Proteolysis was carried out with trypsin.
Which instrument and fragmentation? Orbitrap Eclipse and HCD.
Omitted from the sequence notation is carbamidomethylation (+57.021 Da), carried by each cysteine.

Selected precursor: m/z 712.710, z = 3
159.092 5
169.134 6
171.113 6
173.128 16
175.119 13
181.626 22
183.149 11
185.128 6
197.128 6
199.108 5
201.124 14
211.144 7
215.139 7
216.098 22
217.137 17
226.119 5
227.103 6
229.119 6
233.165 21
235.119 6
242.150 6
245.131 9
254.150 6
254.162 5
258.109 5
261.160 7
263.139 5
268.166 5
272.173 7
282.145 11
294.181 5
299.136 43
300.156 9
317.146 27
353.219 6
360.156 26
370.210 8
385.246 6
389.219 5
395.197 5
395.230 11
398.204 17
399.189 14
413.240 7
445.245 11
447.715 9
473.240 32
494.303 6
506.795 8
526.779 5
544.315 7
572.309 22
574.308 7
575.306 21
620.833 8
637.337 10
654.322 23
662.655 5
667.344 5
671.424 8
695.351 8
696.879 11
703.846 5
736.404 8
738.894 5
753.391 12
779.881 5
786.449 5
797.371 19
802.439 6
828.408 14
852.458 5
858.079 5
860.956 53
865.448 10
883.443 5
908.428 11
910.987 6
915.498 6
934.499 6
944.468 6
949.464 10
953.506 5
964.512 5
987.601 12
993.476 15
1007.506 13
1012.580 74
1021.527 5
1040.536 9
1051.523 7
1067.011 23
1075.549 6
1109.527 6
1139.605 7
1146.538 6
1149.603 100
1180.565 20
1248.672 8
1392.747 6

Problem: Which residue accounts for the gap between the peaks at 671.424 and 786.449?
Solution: The observed gap, 115.025, agrees with the residue mass of aspartate (D), 115.027.

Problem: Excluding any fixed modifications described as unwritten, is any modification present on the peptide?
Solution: No, nothing to report.

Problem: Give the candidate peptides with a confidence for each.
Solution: TNTVPFDLVPHEDGVAVAVR (very high)

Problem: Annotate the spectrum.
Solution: 175.12 (y1 +R), 671.42 (y7), 786.45 (y8 +D), 915.50 (y9 +E), 526.78 (y10^2+ +H), 1149.60 (y11 +P), 575.31 (y11^2+), 1248.67 (y12 +V), 738.89 (y14^2+ +DL), 860.96 (y16^2+ +PF), 216.10 (b2 +TN), 317.15 (b3 +T), 299.14 (b3-H2O), 398.20 (b4-H2O), 399.19 (b4-NH3), 242.15 (int. AVA), 360.16 (int. PFD), 445.25 (int. TVPF), 473.24 (int. PFDL), 572.31 (int. PFDLV)